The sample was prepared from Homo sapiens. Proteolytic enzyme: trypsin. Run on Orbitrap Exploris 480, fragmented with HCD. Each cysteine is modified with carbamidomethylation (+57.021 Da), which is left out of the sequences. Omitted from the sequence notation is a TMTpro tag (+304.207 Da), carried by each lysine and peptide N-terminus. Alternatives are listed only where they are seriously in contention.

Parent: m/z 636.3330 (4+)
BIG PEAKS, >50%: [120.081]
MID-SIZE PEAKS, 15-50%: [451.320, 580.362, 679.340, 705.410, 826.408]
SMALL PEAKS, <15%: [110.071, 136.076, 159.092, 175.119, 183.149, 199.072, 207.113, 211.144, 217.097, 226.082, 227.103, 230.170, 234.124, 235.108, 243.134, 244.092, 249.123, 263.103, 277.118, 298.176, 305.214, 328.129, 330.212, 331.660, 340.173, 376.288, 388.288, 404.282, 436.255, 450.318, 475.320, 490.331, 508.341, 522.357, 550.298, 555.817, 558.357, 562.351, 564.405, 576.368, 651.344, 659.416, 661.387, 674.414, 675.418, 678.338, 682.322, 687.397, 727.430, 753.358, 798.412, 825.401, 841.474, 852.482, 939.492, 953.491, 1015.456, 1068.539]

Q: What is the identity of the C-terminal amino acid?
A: Lysine, i.e. K.

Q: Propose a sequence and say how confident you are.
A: VATEFESFSFDATFHAK (0.99)

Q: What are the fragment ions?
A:
- 110.07: Imm-H
- 120.08: Imm-F
- 207.11: int. SF-CO
- 217.10: int. SF-H2O
- 235.11: int. SF
- 249.12: int. TF
- 263.10: int. FD
- 277.12: int. EF
- 305.21: intact tag
- 330.21: y3++
- 376.29: a1+
- 404.28: b1+
- 451.32: y1+
- 475.32: b2+
- 522.36: y2+
- 558.36: b3-H2O+
- 576.37: b3+
- 659.42: y3+
- 687.40: b4-H2O+
- 705.41: b4+
- 852.48: b5+
Likely co-fragmented peptide: MNEFLENFEK [z=3] - b2+ 550.30, y2+ 580.36, b3+ 679.34, y3+ 727.43, b4+ 826.41, y4+ 841.47, b5+ 939.49, b6+ 1068.54